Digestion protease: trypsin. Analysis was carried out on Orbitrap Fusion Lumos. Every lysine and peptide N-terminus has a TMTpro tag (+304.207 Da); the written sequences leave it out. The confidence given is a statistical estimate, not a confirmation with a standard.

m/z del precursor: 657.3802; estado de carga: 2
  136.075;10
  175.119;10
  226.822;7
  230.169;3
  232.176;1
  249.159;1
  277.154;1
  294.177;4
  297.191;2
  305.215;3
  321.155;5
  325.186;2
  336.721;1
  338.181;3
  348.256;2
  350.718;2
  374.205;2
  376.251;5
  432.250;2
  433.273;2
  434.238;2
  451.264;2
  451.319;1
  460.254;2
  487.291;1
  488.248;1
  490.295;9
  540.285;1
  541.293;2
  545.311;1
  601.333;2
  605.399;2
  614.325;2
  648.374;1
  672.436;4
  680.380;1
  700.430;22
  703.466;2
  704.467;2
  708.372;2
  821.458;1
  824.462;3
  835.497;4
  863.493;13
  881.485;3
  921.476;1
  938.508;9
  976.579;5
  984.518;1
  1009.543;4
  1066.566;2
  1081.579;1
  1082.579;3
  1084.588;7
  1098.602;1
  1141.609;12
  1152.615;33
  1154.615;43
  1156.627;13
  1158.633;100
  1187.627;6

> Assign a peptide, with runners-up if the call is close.
  AGGPLYLYR, 99%

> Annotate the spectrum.
700.43 [b5] | 863.49 [b6] | 136.08 [imm. Y] | 175.12 [y1] | 490.30 [b3] | 938.51 [y8] | 321.16 [y2-17] | 376.25 [b1] | 976.58 [b7] | 835.50 [a6] | 672.44 [a5] | 881.49 [y7] | 338.18 [y2] | 305.22 [cleaved tag] | 824.46 [y6] | 348.26 [a1] | 614.33 [y4] | 451.26 [y3] | 374.21 [internal-PLY] | 433.27 [b2] | 325.19 [internal-GGPL] | 434.24 [y3-17] | 487.29 [internal-PLYL] | 921.48 [y8-17] | 648.37 [precursor-18(2+)]

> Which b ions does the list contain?
b1, b2, b3, b5, b6 and b7.

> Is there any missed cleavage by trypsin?
No.